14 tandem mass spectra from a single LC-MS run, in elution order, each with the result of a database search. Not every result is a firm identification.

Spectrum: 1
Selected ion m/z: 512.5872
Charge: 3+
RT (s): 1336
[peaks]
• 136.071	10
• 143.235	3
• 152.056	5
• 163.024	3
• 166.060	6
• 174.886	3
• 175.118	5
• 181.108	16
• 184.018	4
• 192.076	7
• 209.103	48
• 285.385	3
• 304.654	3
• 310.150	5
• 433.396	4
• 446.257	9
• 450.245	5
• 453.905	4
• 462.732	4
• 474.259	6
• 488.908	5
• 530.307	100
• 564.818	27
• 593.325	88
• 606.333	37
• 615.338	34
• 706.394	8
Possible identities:
1) AHTS[+79.9663]PAPAPRPTPR (0.90)
Molecular formula: C63H103N22O21P
Calculated mass: 1534.7406 Da
Precursor mass error: -0.5 ppm
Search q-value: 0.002
Protein's organism: Homo sapiens
Peak assignments:
  530.307 y10 2+
  209.103 b2
  615.338 y12-H3PO4 2+
  564.818 y11-H3PO4 2+
  181.108 a2
  446.257 y8 2+
  706.394 y6-NH3
  310.150 b3
  488.908 y13 3+
  175.118 y1

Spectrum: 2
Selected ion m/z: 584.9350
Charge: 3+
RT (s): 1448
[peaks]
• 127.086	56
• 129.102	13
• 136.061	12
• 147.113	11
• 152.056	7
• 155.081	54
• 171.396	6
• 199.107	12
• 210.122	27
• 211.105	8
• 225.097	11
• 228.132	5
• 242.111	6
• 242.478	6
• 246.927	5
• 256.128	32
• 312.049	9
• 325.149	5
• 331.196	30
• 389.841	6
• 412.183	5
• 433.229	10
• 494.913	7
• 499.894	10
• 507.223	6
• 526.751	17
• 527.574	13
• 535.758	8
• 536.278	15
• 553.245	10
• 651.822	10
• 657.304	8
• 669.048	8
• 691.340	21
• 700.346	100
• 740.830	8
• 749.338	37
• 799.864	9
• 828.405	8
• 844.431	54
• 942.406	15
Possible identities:
1) GPTPSGTNVGSSGRS[+79.9663]PSK (0.65)
2) GPTPSGTNVGSS[+79.9663]GRSPSK (0.10)
3) GPTPSGTNVGS[+79.9663]SGRSPSK (0.10)
Protein's organism: Homo sapiens
Peak assignments, taking the likeliest candidate:
  700.346 y15-H3PO4 2+
  127.086 a2
  155.081 b2
  844.431 y9-H3PO4
  749.338 y15 2+
  256.128 b3
  331.196 y3
  942.406 y9
  129.102 y1-H2O
  199.107 PT internal
  147.113 y1
  499.894 y15 3+
  651.822 y14-H3PO4 2+
  799.864 y16 2+
  657.304 y13 2+
  740.830 y15-NH3 2+
  242.111 PSG internal
  228.132 a3

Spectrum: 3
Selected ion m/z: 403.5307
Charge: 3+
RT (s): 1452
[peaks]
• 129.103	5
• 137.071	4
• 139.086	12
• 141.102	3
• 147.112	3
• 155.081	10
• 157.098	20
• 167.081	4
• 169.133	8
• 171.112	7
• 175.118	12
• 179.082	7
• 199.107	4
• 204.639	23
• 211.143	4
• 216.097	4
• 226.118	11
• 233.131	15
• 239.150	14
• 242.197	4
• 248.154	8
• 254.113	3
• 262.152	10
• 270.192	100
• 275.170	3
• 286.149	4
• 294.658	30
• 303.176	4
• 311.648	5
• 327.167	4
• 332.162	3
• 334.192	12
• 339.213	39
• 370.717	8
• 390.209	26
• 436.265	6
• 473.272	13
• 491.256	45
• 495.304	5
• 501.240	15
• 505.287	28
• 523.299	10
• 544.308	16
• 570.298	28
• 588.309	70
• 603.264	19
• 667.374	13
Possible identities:
1) RLS[+79.9663]PSPTSQR (0.95)
Molecular formula: C46H82N17O19P
Calculated mass: 1207.5711 Da
Precursor mass error: -0.6 ppm
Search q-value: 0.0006
Protein's organism: Homo sapiens
Peak assignments:
  270.192 b2
  588.309 y5
  491.256 y4
  339.213 b3-H3PO4
  294.658 y5 2+
  570.298 y5-H2O
  390.209 y3
  603.264 b5-H2O
  175.118 y1
  262.152 b5-H3PO4 2+
  523.299 b5-H3PO4
  171.112 PT-CO internal
  436.265 b4-H3PO4
  286.149 y2-NH3
  199.107 PT internal
  242.197 a2
  303.176 y2
  216.097 SQ internal

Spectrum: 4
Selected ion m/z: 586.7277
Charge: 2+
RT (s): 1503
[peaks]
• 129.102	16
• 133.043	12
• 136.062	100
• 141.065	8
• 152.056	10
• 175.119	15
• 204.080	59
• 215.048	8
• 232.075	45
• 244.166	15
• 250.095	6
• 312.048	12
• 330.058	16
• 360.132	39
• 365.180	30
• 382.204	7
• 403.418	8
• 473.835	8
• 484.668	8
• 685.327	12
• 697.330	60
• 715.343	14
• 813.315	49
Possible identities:
1) C[+57.0215]AQPMSSS[+79.9663]PK (0.40)
2) C[+57.0215]AQPMS[+79.9663]SSPK (0.15)
3) C[+57.0215]AQPMSS[+79.9663]SPK (0.15)
Peak assignments, taking the likeliest candidate:
  204.080 a2
  813.315 y7
  232.075 b2
  360.132 b3
  129.102 y1-H2O
  244.166 y2
  715.343 y7-H3PO4
  133.043 a1

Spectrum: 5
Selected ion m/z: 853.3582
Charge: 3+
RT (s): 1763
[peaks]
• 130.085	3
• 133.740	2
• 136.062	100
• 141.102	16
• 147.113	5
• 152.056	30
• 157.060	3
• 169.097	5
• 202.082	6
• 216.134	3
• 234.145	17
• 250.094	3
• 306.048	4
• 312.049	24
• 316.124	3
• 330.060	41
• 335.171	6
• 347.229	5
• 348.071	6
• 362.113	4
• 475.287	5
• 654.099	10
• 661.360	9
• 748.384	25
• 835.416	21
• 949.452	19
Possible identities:
1) APPS[+79.9663]PSTNSSSNNSSNNSSGEQLSK (0.50)
2) APPSPSTNSSSNNS[+79.9663]SNNSSGEQLSK (0.10)
3) APPSPSTNS[+79.9663]SSNNSSNNSSGEQLSK (0.05)
4) APPSPSTNSS[+79.9663]SNNSSNNSSGEQLSK (0.05)
Peak assignments, taking the likeliest candidate:
  748.384 y7
  835.416 y8
  949.452 y9
  234.145 y2
  141.102 a2
  335.171 b4-H3PO4
  147.113 y1
  475.287 y4
  169.097 b2
  347.229 y3
  362.113 PPS[+79.9663] internal
  130.085 y1-NH3
  216.134 y2-H2O
  316.124 SNN internal

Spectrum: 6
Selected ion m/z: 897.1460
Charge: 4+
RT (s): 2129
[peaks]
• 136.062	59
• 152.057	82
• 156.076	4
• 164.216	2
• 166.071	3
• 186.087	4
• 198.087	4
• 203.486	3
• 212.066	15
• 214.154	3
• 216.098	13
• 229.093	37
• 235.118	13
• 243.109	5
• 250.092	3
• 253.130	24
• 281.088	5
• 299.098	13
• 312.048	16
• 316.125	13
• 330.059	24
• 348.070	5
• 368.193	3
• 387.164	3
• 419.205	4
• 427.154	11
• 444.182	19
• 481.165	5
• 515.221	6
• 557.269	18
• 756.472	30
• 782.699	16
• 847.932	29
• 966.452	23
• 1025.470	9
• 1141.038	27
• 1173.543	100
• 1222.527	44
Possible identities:
1) NNSQIASGQNQPQAAAGSHQLSM[+15.9949]GQPHNAAGPS[+79.9663]PH (0.90)
Molecular formula: C142H222N51O55PS
Calculated mass: 3584.5601 Da
Precursor mass error: -1.4 ppm
Protein's organism: Homo sapiens
Peak assignments:
  1173.543 y24-H3PO4 2+
  1222.527 y24 2+
  229.093 b2
  253.130 y2
  966.452 y10-H3PO4
  444.182 b4
  557.269 b5
  212.066 b2-NH3
  235.118 y2-H2O
  299.098 b3-NH3
  216.098 SQ internal
  316.125 b3
  427.154 b4-NH3
  1025.470 y21-H3PO4 2+
  243.109 QN internal
  156.076 y1
  419.205 y4-H3PO4
  186.087 GQ internal
  198.087 SQ-H2O internal
  368.193 PQAA internal
  387.164 SGQN internal
  250.092 y4-H2O 2+

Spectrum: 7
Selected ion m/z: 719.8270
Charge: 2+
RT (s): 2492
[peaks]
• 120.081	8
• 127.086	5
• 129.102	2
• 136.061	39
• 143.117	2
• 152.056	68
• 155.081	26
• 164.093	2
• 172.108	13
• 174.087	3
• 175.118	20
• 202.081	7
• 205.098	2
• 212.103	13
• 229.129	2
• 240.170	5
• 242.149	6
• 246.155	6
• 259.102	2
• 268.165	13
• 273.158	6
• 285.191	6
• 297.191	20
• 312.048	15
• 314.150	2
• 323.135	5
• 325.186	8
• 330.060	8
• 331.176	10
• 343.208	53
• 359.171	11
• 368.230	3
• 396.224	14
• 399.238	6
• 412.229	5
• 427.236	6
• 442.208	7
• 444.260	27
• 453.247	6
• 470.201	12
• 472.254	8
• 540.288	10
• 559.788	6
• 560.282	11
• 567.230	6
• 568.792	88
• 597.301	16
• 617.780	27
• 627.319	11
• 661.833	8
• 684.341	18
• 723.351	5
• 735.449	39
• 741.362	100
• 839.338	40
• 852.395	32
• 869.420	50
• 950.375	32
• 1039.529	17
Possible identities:
1) FGPGLQGGSAGS[+79.9663]PAR (0.99)
Molecular formula: C58H92N19O22P
Calculated mass: 1437.6402 Da
Precursor mass error: -0.5 ppm
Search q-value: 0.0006
Protein's organism: Homo sapiens
Peak assignments:
  741.362 y9-H3PO4
  568.792 y13-H3PO4 2+
  343.208 y3
  869.420 y10-H3PO4
  839.338 y9
  950.375 y10-NH3
  617.780 y13 2+
  444.260 a5
  155.081 GP internal
  175.118 y1
  684.341 y8-H3PO4
  1039.529 y12-H3PO4
  597.301 y14-H3PO4 2+
  396.224 PGLQ internal
  268.165 PGL internal
  212.103 GPG internal
  359.171 b4
  627.319 y7-H3PO4
  540.288 y6-H3PO4
  331.176 a4
  472.254 b5
  120.081 imm F
  325.186 GPGL internal
  202.081 GGS internal
  246.155 y2
  567.230 y5
  242.149 LQ internal
  453.247 PGLQG internal
  127.086 GP-CO internal
  412.229 y4-H3PO4
  229.129 y2-NH3
  205.098 b2

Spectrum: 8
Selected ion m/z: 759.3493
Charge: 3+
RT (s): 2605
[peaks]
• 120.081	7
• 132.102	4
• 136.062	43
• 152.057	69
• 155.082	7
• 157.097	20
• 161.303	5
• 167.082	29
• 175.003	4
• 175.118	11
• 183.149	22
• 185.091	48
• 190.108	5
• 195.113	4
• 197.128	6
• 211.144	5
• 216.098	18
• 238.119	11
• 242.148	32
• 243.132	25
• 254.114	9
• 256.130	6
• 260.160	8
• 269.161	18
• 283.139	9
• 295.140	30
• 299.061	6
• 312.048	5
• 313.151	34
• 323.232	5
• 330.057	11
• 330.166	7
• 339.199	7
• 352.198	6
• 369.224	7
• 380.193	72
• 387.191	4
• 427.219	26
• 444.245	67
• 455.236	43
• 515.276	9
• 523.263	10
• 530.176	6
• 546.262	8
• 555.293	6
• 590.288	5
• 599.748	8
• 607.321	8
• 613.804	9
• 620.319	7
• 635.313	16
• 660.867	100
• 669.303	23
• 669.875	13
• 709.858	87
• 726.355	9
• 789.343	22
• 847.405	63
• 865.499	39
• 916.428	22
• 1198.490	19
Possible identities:
1) SPS[+79.9663]PPTQHTGQPPGQPSAPSQL (0.50)
2) S[+79.9663]PSPPTQHTGQPPGQPSAPSQL (0.25)
3) SPSPPTQHT[+79.9663]GQPPGQPSAPSQL (0.10)
4) SPSPPT[+79.9663]QHTGQPPGQPSAPSQL (0.05)
Protein's organism: Homo sapiens
Peak assignments, taking the likeliest candidate:
  380.193 GQPP internal
  444.245 y4
  185.091 b2
  313.151 QPS internal
  242.148 y2-H2O
  295.140 QPS-H2O internal
  167.082 b2-H2O
  427.219 y4-NH3
  243.132 y2-NH3
  789.343 b15 2+
  916.428 b19-H3PO4 2+
  157.097 a2
  1198.490 b11
  238.119 PSA-H2O internal
  515.276 y5
  254.114 b3-H3PO4
  283.139 GQP internal
  260.160 y2
  599.748 b11 2+
  330.166 y3-NH3
  256.130 PSA internal
  132.102 y1

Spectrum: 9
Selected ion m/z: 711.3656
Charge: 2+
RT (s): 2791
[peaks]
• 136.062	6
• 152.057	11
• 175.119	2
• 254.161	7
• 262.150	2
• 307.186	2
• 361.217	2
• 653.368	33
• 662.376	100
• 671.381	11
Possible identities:
1) RPLSQAT[+79.9663]GAVVSR (0.55)
2) RPLSQATGAVVS[+79.9663]R (0.20)
Peak assignments, taking the likeliest candidate:
  662.376 precursor-H3PO4 2+
  653.368 b6
  671.381 y7-H3PO4
  254.161 b2
  361.217 y3
  175.119 y1
  262.150 y2

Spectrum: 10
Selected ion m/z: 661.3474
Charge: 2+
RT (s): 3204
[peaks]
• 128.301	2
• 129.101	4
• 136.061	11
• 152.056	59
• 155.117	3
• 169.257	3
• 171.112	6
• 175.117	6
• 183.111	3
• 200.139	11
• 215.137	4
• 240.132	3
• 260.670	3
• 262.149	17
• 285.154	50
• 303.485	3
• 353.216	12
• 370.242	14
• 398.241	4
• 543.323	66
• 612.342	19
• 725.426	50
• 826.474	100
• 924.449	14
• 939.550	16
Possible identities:
1) IGNITLS[+79.9663]PAISR (0.99)
Molecular formula: C54H97N16O20P
Calculated mass: 1320.6803 Da
Precursor mass error: -0.0 ppm
Protein's organism: Homo sapiens
Peak assignments:
  826.474 y8-H3PO4
  543.323 y5
  725.426 y7-H3PO4
  285.154 b3
  612.342 y6-H3PO4
  262.149 y2
  939.550 y9-H3PO4
  370.242 a4
  924.449 y8
  175.117 y1
  171.112 b2
  398.241 b4
  215.137 IT internal

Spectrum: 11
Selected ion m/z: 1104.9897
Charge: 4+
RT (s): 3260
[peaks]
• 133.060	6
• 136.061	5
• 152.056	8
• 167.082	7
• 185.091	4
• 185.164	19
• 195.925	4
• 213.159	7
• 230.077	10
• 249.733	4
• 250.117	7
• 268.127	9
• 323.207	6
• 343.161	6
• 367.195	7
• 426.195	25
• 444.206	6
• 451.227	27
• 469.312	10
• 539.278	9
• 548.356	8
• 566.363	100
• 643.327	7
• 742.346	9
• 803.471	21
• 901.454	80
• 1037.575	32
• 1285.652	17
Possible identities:
1) VLPS[+79.9663]ISLS[+79.9663]PGPQPPKS[+79.9663]PGPHSEEEDEAEPSTVPGT[+79.9663]PPPKK (0.15)
2) VLPSIS[+79.9663]LS[+79.9663]PGPQPPKS[+79.9663]PGPHSEEEDEAEPSTVPGT[+79.9663]PPPKK (0.10)
3) VLPSISLS[+79.9663]PGPQPPKS[+79.9663]PGPHS[+79.9663]EEEDEAEPSTVPGT[+79.9663]PPPKK (0.10)
Peak assignments, taking the likeliest candidate:
  566.363 y5
  901.454 y8
  451.227 y8 2+
  803.471 y8-H3PO4
  185.164 a2
  1285.652 y12
  469.312 y4
  539.278 PSTVPG internal
  167.082 PS-H2O internal
  213.159 b2
  643.327 y12 2+
  323.207 PPK internal
  185.091 PS internal

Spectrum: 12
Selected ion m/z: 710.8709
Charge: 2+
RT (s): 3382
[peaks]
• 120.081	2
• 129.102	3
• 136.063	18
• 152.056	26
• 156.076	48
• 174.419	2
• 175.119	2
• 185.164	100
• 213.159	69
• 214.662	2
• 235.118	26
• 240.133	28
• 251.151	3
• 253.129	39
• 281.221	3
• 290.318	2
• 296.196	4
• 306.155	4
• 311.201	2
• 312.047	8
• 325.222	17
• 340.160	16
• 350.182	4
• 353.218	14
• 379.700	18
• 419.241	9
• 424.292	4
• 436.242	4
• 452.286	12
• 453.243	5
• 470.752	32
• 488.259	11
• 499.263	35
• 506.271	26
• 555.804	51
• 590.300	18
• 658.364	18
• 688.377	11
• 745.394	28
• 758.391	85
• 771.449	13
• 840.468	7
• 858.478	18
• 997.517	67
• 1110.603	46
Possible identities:
1) LVIGS[+79.9663]LPAHLSPH (0.99)
Molecular formula: C62H102N17O19P
Calculated mass: 1419.7276 Da
Precursor mass error: -0.2 ppm
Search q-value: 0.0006
Protein's organism: Homo sapiens
Peak assignments:
  185.164 a2
  758.391 y7
  213.159 b2
  997.517 y10-H3PO4
  555.804 y11-H3PO4 2+
  156.076 y1
  1110.603 y11-H3PO4
  253.129 y2
  499.263 y10-H3PO4 2+
  470.752 y9-H3PO4 2+
  235.118 y2-H2O
  506.271 PAHLS internal
  379.700 y7 2+
  590.300 y5
  340.160 y3
  452.286 b5-H3PO4
  419.241 LPAH internal
  453.243 y4
  436.242 y8 2+
  306.155 PAH internal
  251.151 HL internal

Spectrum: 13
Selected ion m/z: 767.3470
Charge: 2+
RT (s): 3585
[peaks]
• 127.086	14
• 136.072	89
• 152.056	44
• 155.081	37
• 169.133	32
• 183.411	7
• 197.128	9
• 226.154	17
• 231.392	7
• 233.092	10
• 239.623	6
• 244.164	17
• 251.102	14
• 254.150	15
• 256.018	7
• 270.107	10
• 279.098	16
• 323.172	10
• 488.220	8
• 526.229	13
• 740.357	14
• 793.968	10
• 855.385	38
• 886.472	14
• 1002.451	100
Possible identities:
1) YDGPVFDLTTT[+79.9663]PK (0.65)
2) YDGPVFDLTT[+79.9663]TPK (0.30)
Protein's organism: Homo sapiens
Peak assignments, taking the likeliest candidate:
  1002.451 y8
  855.385 y7
  226.154 y2-H2O
  244.164 y2
  279.098 b2
  254.150 GPV internal
  251.102 a2
  740.357 y6
  526.229 y4
  270.107 DGP internal

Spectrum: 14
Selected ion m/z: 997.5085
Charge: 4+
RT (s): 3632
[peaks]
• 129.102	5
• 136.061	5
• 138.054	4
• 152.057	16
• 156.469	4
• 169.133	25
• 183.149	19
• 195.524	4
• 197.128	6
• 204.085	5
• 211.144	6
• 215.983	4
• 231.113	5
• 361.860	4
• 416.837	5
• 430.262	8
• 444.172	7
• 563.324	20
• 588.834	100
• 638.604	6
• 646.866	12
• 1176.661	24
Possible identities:
1) MEYGPRPADTPPAPS[+79.9663]PPPTPAPVPVPLPPSTPAPVPVSK via the M+1 peak (0.25)
2) MEYGPRPADT[+79.9663]PPAPSPPPTPAPVPVPLPPSTPAPVPVSK via the M+1 peak (0.15)
3) MEYGPRPADTPPAPSPPPT[+79.9663]PAPVPVPLPPSTPAPVPVSK via the M+1 peak (0.10)
4) MEY[+79.9663]GPRPADTPPAPSPPPTPAPVPVPLPPSTPAPVPVSK via the M+1 peak (0.10)
Peak assignments, taking the likeliest candidate:
  588.834 y12 2+
  169.133 PV-CO internal
  1176.661 y12
  183.149 PL-CO internal
  430.262 y4
  197.128 PV internal
  211.144 PL internal
  129.102 y1-H2O

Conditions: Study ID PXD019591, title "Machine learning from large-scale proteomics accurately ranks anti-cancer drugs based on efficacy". Sample species: Homo sapiens. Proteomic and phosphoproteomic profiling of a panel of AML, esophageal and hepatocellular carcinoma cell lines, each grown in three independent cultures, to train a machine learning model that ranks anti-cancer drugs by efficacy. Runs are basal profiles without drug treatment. Sample details: material: cancer cell line. The digest was prepared with trypsin. Tandem mass spectra were obtained on Q Exactive Plus.